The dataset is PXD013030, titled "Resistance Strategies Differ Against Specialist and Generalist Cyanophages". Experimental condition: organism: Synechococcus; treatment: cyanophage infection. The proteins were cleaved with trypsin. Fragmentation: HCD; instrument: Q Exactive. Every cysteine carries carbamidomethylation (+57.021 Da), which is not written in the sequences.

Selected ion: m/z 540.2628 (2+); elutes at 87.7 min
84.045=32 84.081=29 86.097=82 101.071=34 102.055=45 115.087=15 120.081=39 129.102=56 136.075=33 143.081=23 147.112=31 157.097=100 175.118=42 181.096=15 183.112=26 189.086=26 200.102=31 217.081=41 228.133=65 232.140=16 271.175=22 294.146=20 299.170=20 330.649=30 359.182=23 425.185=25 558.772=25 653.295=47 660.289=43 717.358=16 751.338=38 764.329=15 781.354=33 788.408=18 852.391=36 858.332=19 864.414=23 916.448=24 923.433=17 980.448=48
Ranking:
* VGAAQIDMM(+15.99)K (0.90)
* VGAAQIDM(+15.99)MK (0.10)
PTMs: oxidation on M9
Calculated mass: 1078.5151 Da
Error: -3.8 ppm
Intensity explained: 62%
Observed mass: 1078.511 Da
What each peak is for the first candidate:
m/z 147.112: y1
m/z 294.146: y2
m/z 425.185: y3
m/z 653.295: y5
m/z 781.354: y6
m/z 852.391: y7
m/z 923.433: y8
m/z 980.448: y9
m/z 157.097: b2
m/z 228.133: b3
m/z 299.170: b4
m/z 717.358: y6-CH4SO
m/z 764.329: y6-NH3
m/z 916.448: y9-CH4SO
m/z 129.102: a2
m/z 271.175: a4
m/z 115.087: int. AA-CO
m/z 143.081: int. AA
m/z 200.102: int. AQ
m/z 84.045: Q-NH3 immonium
m/z 84.081: K-NH3 immonium
m/z 86.097: L/I immonium
m/z 101.071: Q immonium